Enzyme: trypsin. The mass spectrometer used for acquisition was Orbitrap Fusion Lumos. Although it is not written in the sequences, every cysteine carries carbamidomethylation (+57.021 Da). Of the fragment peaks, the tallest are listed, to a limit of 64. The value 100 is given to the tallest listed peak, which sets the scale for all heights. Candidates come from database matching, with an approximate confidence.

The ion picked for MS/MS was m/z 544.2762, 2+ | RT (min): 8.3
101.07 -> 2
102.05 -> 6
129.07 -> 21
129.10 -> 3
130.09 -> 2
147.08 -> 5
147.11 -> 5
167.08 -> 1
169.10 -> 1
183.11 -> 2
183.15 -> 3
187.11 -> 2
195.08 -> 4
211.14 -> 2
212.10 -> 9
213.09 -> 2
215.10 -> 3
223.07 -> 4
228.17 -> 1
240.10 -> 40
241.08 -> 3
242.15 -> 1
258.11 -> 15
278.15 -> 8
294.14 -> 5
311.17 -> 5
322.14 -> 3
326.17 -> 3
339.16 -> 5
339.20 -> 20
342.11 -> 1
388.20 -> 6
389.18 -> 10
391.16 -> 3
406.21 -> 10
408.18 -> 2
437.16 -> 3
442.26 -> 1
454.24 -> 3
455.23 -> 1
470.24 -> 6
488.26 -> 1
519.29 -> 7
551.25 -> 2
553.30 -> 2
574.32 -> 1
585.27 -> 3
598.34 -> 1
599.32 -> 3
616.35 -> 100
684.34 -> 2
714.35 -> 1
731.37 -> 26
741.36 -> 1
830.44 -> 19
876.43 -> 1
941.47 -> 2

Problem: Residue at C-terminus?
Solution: That is lysine (K).

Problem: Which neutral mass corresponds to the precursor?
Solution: 1086.538 Da, calculated as (m/z − 1.00728) × 2.

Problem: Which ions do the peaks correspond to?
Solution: {"101.07": "immonium Q", "102.05": "a1", "129.10": "y1-H2O", "130.09": "y1-NH3", "147.11": "y1", "183.15": "PL-CO internal", "187.11": "VD-CO internal", "211.14": "PL internal", "213.09": "DP internal", "215.10": "VD internal", "240.10": "b2-H2O", "241.08": "b2-NH3", "242.15": "LQ internal", "258.11": "b2", "278.15": "y2", "326.17": "DPL internal", "339.16": "b3-H2O", "339.20": "PLQ internal", "388.20": "y3-H2O", "389.18": "y3-NH3", "406.21": "y3", "470.24": "PLQM internal", "519.29": "y4", "551.25": "b5-H2O", "599.32": "y5-NH3", "616.35": "y5", "714.35": "y6-NH3", "731.37": "y6", "830.44": "y7", "941.47": "y8-NH3"}

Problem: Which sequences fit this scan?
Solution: EQVDPLQMK (99%)

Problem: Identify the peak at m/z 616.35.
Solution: It is y5 at m/z 616.35: the last 5 residues (PLQMK), charge 1+.

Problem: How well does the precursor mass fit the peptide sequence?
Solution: Error -0.1 ppm vs. calculated m/z 544.2762.